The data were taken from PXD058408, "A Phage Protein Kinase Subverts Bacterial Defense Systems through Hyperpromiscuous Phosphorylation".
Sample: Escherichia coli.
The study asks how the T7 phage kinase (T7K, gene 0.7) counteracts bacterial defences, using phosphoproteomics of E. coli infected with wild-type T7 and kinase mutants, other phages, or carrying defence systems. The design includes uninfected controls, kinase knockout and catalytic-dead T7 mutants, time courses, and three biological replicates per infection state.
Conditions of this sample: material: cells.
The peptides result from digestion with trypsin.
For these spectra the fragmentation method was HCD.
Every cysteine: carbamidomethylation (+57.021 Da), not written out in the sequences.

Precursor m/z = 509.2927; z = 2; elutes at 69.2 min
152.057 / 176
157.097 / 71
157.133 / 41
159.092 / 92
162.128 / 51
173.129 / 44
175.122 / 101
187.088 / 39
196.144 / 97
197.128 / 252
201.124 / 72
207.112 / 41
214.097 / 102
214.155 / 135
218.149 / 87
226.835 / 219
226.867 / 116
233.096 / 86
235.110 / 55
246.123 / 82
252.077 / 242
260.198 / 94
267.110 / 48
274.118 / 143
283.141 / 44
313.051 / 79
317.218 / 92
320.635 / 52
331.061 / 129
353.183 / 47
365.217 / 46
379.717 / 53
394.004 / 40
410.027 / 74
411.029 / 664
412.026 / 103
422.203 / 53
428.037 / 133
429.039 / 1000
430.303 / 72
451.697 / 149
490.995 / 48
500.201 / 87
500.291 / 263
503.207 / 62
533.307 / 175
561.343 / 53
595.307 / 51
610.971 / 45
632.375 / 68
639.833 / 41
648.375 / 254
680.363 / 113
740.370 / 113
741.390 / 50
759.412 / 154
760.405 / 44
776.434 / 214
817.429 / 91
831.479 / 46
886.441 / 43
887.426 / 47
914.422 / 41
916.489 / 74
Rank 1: QLQIAM[Oxidation]GLK (98%)
Modifications: oxidation on M6
Intensity explained: 18%
Residues the ladder does not order: Q1-L2, I4-M6, L8-K9
Marked peaks: 214.16 a2+ | 260.20 y2+ | 317.22 y3+ | 353.18 b3-NH3+ | 500.29 p-H2O++ | 648.38 y6+ | 740.37 b7-H2O+ | 759.41 y7-NH3+ | 776.43 y7+